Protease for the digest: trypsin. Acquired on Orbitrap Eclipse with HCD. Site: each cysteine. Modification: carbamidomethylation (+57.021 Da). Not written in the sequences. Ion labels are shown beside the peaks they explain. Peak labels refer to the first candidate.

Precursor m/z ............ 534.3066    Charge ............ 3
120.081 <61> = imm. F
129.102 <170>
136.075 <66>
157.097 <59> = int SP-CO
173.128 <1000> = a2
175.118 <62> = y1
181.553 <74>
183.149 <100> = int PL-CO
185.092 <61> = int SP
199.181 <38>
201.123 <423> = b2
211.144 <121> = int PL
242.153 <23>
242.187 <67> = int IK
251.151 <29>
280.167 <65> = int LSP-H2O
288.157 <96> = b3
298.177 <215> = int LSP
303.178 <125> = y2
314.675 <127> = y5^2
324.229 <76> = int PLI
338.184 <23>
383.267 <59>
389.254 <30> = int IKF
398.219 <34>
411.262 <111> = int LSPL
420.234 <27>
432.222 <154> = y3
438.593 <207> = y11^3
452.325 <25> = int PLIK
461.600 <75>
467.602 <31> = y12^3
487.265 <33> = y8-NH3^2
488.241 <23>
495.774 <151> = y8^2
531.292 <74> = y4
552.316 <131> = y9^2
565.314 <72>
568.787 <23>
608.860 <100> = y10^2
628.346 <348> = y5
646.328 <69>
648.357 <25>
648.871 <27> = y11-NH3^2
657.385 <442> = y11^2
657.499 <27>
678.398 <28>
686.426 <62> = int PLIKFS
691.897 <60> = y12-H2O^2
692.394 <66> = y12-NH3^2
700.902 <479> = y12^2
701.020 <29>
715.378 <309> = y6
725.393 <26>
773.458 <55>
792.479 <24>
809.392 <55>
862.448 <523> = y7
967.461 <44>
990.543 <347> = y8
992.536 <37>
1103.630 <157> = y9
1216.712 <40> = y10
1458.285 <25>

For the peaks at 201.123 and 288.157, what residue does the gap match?
Between the peaks lies a gap of 87.034, matching serine (S), for which the residue mass is 87.032.

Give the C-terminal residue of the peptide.
Arginine, R.

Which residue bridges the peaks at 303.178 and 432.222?
The interval measures 129.044 and matches glutamate (E), residue mass 129.043.

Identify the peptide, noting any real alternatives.
SLSPLIKFSPVEQR (very strong, 99%)